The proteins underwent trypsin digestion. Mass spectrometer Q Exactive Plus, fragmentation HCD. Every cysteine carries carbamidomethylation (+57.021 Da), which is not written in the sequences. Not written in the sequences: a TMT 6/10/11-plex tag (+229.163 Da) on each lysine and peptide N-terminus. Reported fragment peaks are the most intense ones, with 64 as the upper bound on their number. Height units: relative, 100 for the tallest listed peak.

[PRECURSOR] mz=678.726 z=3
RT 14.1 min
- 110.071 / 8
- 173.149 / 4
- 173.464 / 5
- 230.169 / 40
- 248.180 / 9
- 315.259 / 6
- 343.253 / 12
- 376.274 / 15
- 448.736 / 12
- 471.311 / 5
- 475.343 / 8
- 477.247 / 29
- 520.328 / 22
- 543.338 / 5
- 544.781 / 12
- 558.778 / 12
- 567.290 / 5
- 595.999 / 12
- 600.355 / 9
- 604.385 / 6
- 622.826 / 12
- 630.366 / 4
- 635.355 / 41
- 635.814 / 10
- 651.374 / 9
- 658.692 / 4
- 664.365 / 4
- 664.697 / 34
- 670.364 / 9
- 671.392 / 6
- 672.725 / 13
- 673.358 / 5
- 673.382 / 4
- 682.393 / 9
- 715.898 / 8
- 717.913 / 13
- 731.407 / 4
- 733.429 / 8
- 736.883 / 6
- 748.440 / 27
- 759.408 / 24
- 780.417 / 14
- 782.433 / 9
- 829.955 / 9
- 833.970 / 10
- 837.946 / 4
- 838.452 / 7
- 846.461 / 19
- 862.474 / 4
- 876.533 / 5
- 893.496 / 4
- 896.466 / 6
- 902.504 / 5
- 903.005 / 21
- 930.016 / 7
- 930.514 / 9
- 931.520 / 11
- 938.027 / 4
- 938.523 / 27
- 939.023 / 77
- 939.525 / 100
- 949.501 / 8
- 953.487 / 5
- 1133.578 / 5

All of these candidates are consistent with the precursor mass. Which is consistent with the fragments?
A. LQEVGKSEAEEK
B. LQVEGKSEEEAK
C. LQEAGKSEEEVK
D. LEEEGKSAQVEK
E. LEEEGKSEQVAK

C. Matched b and y fragment ions: 8 for A, 6 for B, 19 for C, 6 for D and 4 for E.

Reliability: 0.99
Explained peaks: 230.169 [cleaved tag], 315.259 [a1], 343.253 [b1], 376.274 [y1], 471.311 [b2], 475.343 [y2], 543.338 [b6++], 600.355 [b3], 604.385 [y3], 651.374 [b8++], 671.392 [b4], 672.725 [prec-H2O+++], 673.382 [y8-H2O++], 682.393 [y8++], 715.898 [b9++], 717.913 [y9++], 733.429 [y4], 780.417 [b10++], 782.433 [y10++], 829.955 [b11++], 837.946 [y11-NH3++], 838.452 [y11-NH3++ isotope], 846.461 [y11++], 862.474 [y5], 949.501 [y6]